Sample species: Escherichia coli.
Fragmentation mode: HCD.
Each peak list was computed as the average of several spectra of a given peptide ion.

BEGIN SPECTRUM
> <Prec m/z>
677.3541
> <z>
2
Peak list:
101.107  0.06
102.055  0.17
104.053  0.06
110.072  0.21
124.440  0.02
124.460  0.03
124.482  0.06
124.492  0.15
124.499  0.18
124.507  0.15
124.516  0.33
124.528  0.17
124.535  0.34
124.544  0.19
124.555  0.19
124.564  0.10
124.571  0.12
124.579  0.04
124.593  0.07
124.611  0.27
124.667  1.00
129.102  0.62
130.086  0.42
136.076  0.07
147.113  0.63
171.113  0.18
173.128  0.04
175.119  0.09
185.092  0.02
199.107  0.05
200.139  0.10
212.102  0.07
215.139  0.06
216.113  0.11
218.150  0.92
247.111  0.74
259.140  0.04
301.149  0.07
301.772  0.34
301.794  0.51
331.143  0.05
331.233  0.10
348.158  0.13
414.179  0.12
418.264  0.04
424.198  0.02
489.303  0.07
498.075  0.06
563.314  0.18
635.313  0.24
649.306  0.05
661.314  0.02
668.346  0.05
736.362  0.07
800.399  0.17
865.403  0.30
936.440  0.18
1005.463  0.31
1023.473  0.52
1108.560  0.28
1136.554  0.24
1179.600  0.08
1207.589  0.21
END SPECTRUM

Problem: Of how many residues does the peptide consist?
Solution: Peptide length = 12 residues.

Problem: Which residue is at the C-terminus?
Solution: That is lysine (K).

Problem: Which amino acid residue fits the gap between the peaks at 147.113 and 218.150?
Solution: The peaks are 71.037 apart, matching alanine (A) with residue mass 71.037.

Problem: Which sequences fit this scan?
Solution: RLSYDTEASIAK
Confidence: 99%
Runners-up: -

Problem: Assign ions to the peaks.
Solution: 101.107 Imm-K | 102.055 Imm-E | 129.102 y1-H2O | 130.086 y1-NH3 | 136.076 Imm-Y | 147.113 y1 | 200.139 y2-H2O | 218.150 y2 | 331.233 y3 | 418.264 y4 | 424.198 b7-H2O++ | 489.303 y5 | 635.313 b5 | 668.346 precursor-H2O++ | 736.362 b6 | 865.403 b7 | 936.440 b8 | 1005.463 b9-H2O | 1023.473 b9 | 1108.560 a10 | 1136.554 b10 | 1179.600 a11 | 1207.589 b11

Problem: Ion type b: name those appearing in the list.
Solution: b5, b6, b7, b8, b9, b10 and b11.